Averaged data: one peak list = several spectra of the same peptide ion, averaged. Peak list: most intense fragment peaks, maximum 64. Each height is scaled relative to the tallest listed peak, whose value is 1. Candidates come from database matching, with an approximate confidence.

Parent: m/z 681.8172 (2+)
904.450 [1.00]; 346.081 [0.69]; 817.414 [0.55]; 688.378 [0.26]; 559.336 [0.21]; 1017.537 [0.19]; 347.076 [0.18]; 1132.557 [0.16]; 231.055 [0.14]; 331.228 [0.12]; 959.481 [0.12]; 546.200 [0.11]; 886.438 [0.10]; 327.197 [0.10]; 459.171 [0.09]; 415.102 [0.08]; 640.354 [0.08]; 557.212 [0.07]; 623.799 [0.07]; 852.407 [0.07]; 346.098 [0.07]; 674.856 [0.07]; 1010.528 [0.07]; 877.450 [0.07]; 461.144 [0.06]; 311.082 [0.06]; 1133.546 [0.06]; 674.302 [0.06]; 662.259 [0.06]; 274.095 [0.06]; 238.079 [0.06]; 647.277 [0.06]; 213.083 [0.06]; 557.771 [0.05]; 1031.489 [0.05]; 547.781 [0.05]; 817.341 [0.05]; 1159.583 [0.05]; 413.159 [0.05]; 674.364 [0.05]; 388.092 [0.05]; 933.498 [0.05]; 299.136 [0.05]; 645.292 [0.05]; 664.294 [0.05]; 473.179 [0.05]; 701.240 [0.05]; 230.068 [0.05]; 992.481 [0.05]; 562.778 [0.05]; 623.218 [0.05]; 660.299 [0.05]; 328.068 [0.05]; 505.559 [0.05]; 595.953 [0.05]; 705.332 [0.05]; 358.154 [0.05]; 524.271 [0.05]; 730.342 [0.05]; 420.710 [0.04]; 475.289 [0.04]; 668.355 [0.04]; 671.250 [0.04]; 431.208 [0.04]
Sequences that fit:
* DDDLSEEDLALK 99%
Mods: none; Explained intensity: 58%; Backbone bonds with an ion: 7 of 11; Residues whose order the peaks leave open: D8-L9, A10-K12
Marked peaks: 331.23 y(3), 559.34 y(5), 688.38 y(6), 817.41 y(7), 904.45 y(8), 1017.54 y(9), 1132.56 y(10), 231.06 b(2), 346.08 b(3), 459.17 b(4), 546.20 b(5), 886.44 y(8)-H2O, 557.77 y(10)-H2O²⁺, 328.07 b(3)-H2O, 358.15 EDL internal, 461.14 SEED internal, 1133.55 y(10)+i

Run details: The sample is from Zea mays. Frag. method: CID.